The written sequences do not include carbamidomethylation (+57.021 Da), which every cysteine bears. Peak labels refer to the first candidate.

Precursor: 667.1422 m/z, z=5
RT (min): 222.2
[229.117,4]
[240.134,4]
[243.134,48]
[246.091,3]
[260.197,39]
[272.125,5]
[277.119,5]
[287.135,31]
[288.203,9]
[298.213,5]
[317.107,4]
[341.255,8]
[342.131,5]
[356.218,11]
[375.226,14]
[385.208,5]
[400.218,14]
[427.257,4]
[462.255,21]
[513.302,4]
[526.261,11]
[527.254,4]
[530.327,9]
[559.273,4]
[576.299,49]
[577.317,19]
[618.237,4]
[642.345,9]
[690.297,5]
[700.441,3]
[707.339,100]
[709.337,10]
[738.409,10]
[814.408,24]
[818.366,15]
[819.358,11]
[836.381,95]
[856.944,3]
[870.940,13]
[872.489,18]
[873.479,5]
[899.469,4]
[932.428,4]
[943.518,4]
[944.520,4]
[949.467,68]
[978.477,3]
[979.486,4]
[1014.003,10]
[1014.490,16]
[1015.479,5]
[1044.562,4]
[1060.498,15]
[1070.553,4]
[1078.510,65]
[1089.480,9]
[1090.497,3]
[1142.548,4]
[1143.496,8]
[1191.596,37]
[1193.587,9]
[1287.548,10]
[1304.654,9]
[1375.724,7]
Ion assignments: 229.117: internal DL; 243.134: internal LE; 246.091: internal MN; 260.197: y2; 277.119: internal EF; 287.135: internal SQA; 298.213: internal ALL; 317.107: internal NSD; 341.255: b3; 342.131: internal PDE; 356.218: internal LLE; 375.226: y3; 400.218: internal ISQA; 427.257: internal ALLE; 462.255: y4; 526.261: internal PNGEK; 559.273: y5-NH3; 576.299: y5; 618.237: internal PDEFE; 707.339: y6; 738.409: b7; 814.408: b15(2+); 818.366: y7-H2O; 819.358: y7-NH3; 836.381: y7; 870.940: b16(2+); 932.428: y8-NH3; 949.467: y8; 978.477: b18(2+); 1014.003: b19(2+); 1060.498: y9-H2O; 1070.553: b20(2+); 1078.510: y9; 1191.596: y10; 1375.724: y12
Possible sequences:
1. IVKPNGEKPDEFESGISQALLELEMNSDLK at M+1	90%
Modified residues: none
Molecular formula: C145H236N36O51S
Monoisotopic mass: 3329.6701 Da
Matched intensity: 79%
Cleavages seen: 15 of 29
Neutral mass: 3330.675 Da (M+1 peak)
Stretches of unproven order: I1-K3, P4-E7, K8-G15, S17-Q18, L29-K30

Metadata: Species sampled: Homo sapiens. Sample conditions: material: cell line; strain: JHOS2. Digested with trypsin. For these spectra the fragmentation method was HCD.